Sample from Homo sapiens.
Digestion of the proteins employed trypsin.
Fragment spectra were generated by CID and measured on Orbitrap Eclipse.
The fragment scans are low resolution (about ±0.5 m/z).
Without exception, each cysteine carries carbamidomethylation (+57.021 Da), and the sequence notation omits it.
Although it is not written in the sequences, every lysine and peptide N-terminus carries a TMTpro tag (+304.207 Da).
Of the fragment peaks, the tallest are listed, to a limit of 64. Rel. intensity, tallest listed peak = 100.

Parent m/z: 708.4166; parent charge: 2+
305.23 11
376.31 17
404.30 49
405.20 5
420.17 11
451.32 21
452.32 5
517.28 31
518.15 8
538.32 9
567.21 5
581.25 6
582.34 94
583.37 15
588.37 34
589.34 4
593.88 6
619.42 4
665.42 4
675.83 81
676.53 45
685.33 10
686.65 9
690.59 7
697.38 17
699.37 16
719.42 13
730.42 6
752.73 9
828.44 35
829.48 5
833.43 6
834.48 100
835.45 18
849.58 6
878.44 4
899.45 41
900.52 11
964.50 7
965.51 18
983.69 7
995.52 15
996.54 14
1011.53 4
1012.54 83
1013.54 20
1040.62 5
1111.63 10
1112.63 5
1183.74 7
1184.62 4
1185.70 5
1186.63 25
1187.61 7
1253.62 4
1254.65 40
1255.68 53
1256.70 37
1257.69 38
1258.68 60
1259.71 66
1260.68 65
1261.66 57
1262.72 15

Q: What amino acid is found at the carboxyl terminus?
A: Lysine (K).

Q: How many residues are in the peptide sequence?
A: 7 amino acid residues.

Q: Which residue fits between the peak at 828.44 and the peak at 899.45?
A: The peaks are 71.01 apart, matching alanine (A) with residue mass 71.04.

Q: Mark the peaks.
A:
451.32: y1 +K
582.34: y2 +M
697.38: y3 +D
828.44: y4 +M
899.45: y5 +A
1012.54: y6 +L
404.30: b1 +V
517.28: b2 +L
588.37: b3 +A
719.42: b4 +M
834.48: b5 +D
965.51: b6 +M
995.52: y6-NH3
376.31: a1
699.37: parent-H2O^2+
405.20: b1 isotope
452.32: y1 isotope
518.15: b2 isotope
583.37: y2 isotope
589.34: b3 isotope
829.48: y4 isotope
835.45: b5 isotope
900.52: y5 isotope
1013.54: y6 isotope

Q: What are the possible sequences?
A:
* VLAMDMK | 0.99

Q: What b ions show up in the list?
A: b1, b2, b3, b4, b5 and b6.